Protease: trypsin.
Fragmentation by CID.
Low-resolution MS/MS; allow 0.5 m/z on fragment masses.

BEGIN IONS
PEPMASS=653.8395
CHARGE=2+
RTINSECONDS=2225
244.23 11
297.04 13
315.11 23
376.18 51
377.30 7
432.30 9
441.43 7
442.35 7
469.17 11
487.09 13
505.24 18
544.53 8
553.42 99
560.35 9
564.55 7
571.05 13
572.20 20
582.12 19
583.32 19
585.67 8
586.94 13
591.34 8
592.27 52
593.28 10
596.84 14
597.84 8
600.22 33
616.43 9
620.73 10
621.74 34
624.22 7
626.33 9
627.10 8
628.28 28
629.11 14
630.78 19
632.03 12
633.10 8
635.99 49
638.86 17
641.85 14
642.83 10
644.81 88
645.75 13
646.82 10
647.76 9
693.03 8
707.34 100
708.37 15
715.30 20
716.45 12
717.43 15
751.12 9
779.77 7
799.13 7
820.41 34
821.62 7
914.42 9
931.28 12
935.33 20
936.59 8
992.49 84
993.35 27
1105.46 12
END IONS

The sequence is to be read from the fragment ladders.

Since the precursor at m/z 653.8395 has charge 2+, its neutral mass is 1305.664 Da.

Start at 19.018 (water plus a proton) and follow the y series from the C-terminus:
y1 376.18: +357.16 = K(+229.16)
y2 505.24: +129.06 = E
y3 592.27: +87.03 = S
y4 707.34: +115.07 = D
y5 820.41: +113.07 = L/I
y6 935.33: +114.92 = D
y7 992.49: +57.16 = G
y8 1105.46: +112.97 = L/I
Last y -> MH+ (whole peptide): 201.21 = tentatively N + S, order unknown

b ions, from the N-terminus, starting at a proton (1.007):
b(n) 315.11: +314.10 = tentatively Q + W, order unknown
b(n) 487.09: +171.98 = tentatively A + T, or D + G, order unknown
b(n) 600.22: +113.13 = L/I
b(n) 715.30: +115.08 = D
b(n) 931.28: +215.98 = tentatively D + T, or E + S, order unknown
Last b -> MH+ - H2O (whole peptide): 357.38 = K(+229.16)

From these steps alone: [201.21]LGDLDSEK[TMT6plex]. Mass does not tell L from I, so L stands for either.

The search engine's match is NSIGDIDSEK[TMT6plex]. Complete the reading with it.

201.21 Da is NS, whose residues add up to 201.075.
Whole peptide: calculated 1305.662 Da, measured 1305.664.

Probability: 99%
Fragment assignments:
ion	m/z
b3-H2O	297.04
b3	315.11
y1	376.18
y1 isotope	377.30
b5-H2O	469.17
b5	487.09
y2	505.24
y8++	553.42
a6	572.20
y3	592.27
y3 isotope	593.28
y9++	596.84
b6	600.22
precursor-H2O++	644.81
y4	707.34
y4 isotope	708.37
b7	715.30
b7 isotope	716.45
y5	820.41
b9	931.28
y6	935.33
y7	992.49
y7 isotope	993.35
y8	1105.46